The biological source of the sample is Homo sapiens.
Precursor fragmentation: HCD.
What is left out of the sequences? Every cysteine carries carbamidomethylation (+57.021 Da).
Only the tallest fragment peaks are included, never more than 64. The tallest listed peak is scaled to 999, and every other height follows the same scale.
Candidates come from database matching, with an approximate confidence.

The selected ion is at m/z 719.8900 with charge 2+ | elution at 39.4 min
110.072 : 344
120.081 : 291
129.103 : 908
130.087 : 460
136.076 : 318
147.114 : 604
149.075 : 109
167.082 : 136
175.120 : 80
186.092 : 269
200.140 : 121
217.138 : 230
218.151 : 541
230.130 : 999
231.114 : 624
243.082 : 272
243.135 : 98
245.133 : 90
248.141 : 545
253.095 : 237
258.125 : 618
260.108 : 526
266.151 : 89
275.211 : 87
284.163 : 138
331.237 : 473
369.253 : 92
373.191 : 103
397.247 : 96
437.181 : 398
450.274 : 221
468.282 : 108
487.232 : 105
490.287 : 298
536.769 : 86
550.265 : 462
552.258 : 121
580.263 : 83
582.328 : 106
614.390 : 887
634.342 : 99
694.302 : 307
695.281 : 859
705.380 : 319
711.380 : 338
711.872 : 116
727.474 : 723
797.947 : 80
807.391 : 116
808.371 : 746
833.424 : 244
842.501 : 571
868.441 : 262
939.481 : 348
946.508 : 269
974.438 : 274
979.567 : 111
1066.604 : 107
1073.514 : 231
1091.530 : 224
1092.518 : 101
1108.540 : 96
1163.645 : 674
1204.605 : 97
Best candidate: QFPSHDLPSVLAK 0.99
Modified residues: none | Molecular formula: C66H103N17O19 | Precursor mass error: +2.7 ppm | Matched intensity: 65% | Bonds covered: 9 of 12 | Source protein: GATOR1 complex protein NPRL3 (NPRL3, Q12980) | Taxon: Homo sapiens | Observed mass: 1437.765 Da | Residues the ladder does not order: Q1-F2, P8-V10
Fragment matches:
147.114 → y1
218.151 → y2
331.237 → y3
614.390 → y6
727.474 → y7
842.501 → y8
979.567 → y9
490.287 → y9^2+
1066.604 → y10
1163.645 → y11
582.328 → y11^2+
373.191 → b3
1108.540 → b10
129.103 → y1-18
130.087 → y1-17
200.140 → y2-18
258.125 → b2-18
580.263 → b5-17
694.302 → b6-18
695.281 → b6-17
807.391 → b7-18
808.371 → b7-17
1091.530 → b10-17
1204.605 → b11-17
248.141 → a2
711.380 → prec-17^2+
253.095 → internal HD
266.151 → internal PSV-18
284.163 → internal PSV
397.247 → internal LPSV
437.181 → internal PSHD
468.282 → internal PSVLA
550.265 → internal PSHDL
110.072 → H immonium
120.081 → F immonium